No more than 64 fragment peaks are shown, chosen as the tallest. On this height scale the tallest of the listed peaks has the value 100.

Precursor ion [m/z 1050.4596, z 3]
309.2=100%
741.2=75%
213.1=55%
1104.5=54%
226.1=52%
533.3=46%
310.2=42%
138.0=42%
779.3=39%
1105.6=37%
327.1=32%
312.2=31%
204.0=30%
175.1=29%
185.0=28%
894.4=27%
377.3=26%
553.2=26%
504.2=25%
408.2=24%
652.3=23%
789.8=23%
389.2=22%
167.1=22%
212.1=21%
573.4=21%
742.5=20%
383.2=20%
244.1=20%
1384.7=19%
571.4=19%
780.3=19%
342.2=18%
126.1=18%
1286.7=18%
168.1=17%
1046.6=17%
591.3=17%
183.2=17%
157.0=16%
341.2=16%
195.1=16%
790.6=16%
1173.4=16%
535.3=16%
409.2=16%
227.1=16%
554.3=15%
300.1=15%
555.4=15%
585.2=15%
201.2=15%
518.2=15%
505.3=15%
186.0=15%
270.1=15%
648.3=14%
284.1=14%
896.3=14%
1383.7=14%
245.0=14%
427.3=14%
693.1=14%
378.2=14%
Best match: DEPQTVPDVPSFGDSPPLS[+79.9663]PIDMDTQER
Conf.: 98%
Modifications: phosphorylation on S19
Calculated mass: 3148.3584 Da
Matched intensity: 33%
Protein: Transcription factor JunD (Jund, P15066)
Position in protein: 235-262
Labelled peaks: 175.1 (y1 +R), 533.3 (y4 +TQE), 648.3 (y5 +D), 779.3 (y6 +M), 894.4 (y7 +D), 504.2 (y8^2+ +I), 1104.5 (y9 +P), 789.8 (y13^2+), 342.2 (b3 +DEP), 157.0 (y1-H2O), 1173.4 (y10-H3PO4), 1286.7 (y11-H3PO4), 1383.7 (y12-H3PO4), 553.2 (b5-H2O), 652.3 (b6-H2O), 741.2 (y13-H3PO4^2+ or y12^2+), 780.3 (y6 M+1), 1105.6 (y9 M+1)

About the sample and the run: Organism: Mus musculus. Instrument used: Orbitrap Fusion Lumos. Fragment tolerance: 0.5 m/z.